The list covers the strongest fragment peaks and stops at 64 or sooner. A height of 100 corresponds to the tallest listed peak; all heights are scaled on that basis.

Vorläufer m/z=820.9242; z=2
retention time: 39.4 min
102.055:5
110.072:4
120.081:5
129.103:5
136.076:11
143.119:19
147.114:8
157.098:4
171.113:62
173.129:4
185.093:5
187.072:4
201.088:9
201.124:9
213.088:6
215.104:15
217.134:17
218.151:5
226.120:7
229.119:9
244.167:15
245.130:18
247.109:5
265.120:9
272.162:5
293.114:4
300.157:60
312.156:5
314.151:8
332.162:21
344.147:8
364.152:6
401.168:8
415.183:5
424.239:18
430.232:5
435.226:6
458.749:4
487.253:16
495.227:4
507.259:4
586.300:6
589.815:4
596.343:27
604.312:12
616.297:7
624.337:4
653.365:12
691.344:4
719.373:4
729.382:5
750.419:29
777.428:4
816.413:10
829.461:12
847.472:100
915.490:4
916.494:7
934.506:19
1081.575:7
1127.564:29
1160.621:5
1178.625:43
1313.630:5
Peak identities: 147.114 = y1 +K; 244.167 = y2 +P; 596.343 = y6; 653.365 = y7 +G; 750.419 = y8 +P; 847.472 = y9 +P; 424.239 = y9^2; 934.506 = y10 +S; 1081.575 = y11 +F; 1178.625 = y12 +P; 589.815 = y12^2; 171.113 = b2 +VA; 300.157 = b3 +E; 129.103 = y1-18; 829.461 = y9-18; 916.494 = y10-18; 458.749 = y10-18^2; 1160.621 = y12-18; 143.119 = a2; 272.162 = a3; 157.098 = int. SP-28; 185.093 = int. SP; 201.088 = int. AE; 217.134 = int. PF-28; 245.130 = int. PF; 265.120 = int. EY-28; 293.114 = int. EY; 314.151 = int. PFS-18; 332.162 = int. PFS; 364.152 = int. AEY; 495.227 = int. YPFS; 507.259 = int. PGPPGT; 102.055 = E immonium; 120.081 = F immonium; 136.076 = Y immonium
Top candidate: VAEYPFSPPGPPGTPK
Match confidence: confident
Calculated monoisotopic mass: 1639.8246 Da; Precursor mass error: +5.6 ppm; Intensity explained: 74%; Bonds covered: 11 of 15; Species: Homo sapiens; Order not fixed by the main ion series: V1-A2, P11-T14

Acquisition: Sample from Homo sapiens. Recorded for this sample: clinical group: histologically normal; time: adult; material: heart; extract: basic reversed-phase peptide fractionation; method: basic reversed-phase fractionation, LTQ Orbitrap Velos; fraction: 26. The technique used to fragment the peptides was HCD.